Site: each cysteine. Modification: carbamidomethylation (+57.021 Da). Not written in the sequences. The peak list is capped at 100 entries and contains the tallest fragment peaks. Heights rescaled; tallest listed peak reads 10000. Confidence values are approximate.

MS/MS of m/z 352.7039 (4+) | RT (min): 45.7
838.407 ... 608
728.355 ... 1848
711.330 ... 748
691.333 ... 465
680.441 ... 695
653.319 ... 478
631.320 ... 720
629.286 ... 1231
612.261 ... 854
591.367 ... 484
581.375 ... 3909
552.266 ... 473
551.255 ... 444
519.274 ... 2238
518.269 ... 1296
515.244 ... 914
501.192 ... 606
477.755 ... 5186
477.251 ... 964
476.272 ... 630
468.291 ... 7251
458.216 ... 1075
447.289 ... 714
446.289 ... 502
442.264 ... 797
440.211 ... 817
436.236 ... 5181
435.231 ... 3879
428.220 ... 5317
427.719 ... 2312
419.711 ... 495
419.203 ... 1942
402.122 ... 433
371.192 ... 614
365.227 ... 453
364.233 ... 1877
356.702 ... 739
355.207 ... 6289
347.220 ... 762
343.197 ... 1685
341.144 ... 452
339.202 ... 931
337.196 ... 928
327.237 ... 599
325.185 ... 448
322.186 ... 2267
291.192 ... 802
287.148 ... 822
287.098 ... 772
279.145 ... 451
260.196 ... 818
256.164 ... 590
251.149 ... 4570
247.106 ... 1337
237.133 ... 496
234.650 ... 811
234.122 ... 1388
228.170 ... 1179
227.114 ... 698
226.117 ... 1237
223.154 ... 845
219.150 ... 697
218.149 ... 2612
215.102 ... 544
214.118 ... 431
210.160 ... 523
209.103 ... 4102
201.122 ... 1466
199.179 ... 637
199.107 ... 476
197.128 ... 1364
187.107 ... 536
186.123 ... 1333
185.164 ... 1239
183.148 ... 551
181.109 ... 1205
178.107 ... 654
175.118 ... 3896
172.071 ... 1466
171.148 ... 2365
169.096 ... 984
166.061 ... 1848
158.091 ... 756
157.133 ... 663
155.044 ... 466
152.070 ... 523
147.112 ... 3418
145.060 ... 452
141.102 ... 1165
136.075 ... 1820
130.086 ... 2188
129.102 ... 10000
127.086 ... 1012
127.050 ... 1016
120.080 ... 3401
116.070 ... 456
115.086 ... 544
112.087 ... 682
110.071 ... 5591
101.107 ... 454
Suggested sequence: VKVDN(+0.98)GNVIIHAK
Conf.: highly likely
Not ruled out: VKVDNGN(+0.98)VIIHAK (less likely)
Mods: deamidation on N5 | Mass error: -1.2 ppm | Bond coverage: 10 of 12 | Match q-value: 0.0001 | Taxon: Mytilus edulis | Precursor neutral mass: 1406.786 Da | Order not shown by the fragments: V1-K2, G6-N7
Labelled peaks, assuming the first:
101.107 → imm K
110.071 → imm H
129.102 → y1-H2O
130.086 → y1-NH3
147.112 → y1
178.107 → y3(2+)
201.122 → y2-NH3
210.160 → b2-H2O
218.149 → y2
228.170 → b2
234.650 → y4(2+)
279.145 → b5(2+)
287.098 → int N(+0.98)GN
291.192 → y5(2+)
322.186 → int IHA
327.237 → b3
337.196 → y3-H2O
343.197 → int KVD
355.207 → y3
364.233 → int IIH
402.122 → int DN(+0.98)GN
442.264 → b4
468.291 → y4
581.375 → y5
680.441 → y6
711.330 → b7-NH3
728.355 → b7

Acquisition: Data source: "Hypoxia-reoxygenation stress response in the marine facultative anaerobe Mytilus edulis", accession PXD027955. Sampled organism(s): Mytilus edulis. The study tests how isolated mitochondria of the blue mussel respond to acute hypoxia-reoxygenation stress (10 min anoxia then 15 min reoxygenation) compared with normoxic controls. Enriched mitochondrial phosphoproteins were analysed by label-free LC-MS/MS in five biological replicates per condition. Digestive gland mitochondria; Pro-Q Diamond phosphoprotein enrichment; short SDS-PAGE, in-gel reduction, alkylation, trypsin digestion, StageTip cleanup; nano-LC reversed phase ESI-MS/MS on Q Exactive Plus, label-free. The sample: material: digestive gland mitochondria; extract: phosphoprotein enrichment; treatment: normoxic control. Proteolysis: trypsin.